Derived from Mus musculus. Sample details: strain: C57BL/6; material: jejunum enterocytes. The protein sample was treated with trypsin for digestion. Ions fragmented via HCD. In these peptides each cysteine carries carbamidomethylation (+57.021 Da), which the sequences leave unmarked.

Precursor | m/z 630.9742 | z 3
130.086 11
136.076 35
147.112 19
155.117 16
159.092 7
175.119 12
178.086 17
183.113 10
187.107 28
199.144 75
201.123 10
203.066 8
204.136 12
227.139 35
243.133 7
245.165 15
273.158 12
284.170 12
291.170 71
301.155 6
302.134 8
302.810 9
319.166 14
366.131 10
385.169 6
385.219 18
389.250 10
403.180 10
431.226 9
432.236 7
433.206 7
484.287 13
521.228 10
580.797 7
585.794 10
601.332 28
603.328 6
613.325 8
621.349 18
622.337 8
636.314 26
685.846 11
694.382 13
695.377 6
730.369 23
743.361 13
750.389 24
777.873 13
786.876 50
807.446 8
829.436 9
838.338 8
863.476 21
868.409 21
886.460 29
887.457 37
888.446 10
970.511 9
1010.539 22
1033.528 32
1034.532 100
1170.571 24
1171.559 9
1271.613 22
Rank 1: (+42.01)-IYSDVTCFLEHVTHK
Est. probability: 75%
Peak labels:
  291.170 a2
  786.876 y13^2+
  136.076 imm. Y
  636.314 y10^2+
  1170.571 y9
  750.389 y6
  1271.613 y10
  1010.539 y8
  863.476 y7
  868.409 y14^2+
  147.112 y1
  621.349 y5
  385.219 y3
  319.166 b2
  743.361 y12^2+
  777.873 y13-18^2+
  484.287 y4
  284.170 y2
  130.086 y1-17
  685.846 y11^2+
  585.794 y9^2+
  521.228 b4
  183.113 int. VT-18
  403.180 int. SDVT
  201.123 int. VT
  366.131 int. YSD
  302.134 int. SDV
  203.066 int. SD
  432.236 y7^2+
  243.133 int. LE
  603.328 y5-18
  301.155 b2-18